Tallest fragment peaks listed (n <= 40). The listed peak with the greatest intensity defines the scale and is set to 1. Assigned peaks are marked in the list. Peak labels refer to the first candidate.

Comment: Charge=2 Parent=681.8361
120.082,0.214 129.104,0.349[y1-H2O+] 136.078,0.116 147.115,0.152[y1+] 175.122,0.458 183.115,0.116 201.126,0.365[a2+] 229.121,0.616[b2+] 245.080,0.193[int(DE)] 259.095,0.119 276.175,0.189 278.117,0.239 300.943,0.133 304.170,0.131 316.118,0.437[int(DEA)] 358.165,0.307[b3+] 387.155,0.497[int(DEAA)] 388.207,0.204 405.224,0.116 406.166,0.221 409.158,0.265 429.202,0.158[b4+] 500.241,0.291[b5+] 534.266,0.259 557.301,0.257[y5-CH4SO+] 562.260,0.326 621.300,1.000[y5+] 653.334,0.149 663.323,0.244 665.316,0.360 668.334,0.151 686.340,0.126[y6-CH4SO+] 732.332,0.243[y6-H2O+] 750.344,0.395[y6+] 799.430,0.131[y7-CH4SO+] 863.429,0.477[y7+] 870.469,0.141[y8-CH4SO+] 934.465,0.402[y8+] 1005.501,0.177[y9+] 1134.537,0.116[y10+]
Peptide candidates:
#1 IDEAAIEPEM[+15.9949]TK (high)
Theoretical neutral mass: 1361.6384 Da | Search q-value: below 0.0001 | Protein: Replication initiation control protein YabA (yabA, A0A2R8A3D8) | Protein positions: 61-72 | Organism: Carnobacterium divergens | Residues whose order the peaks leave open: I1-D2, P8-T11

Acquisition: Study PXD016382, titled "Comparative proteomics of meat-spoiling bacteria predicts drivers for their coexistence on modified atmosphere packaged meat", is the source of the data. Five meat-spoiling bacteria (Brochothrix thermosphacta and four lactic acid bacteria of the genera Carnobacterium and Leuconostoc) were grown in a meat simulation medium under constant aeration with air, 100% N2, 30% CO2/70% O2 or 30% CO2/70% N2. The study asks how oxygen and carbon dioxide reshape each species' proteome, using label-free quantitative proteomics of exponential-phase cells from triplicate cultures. Proteins were proteolysed with trypsin. Acquisition: HCD on Q Exactive HF-X.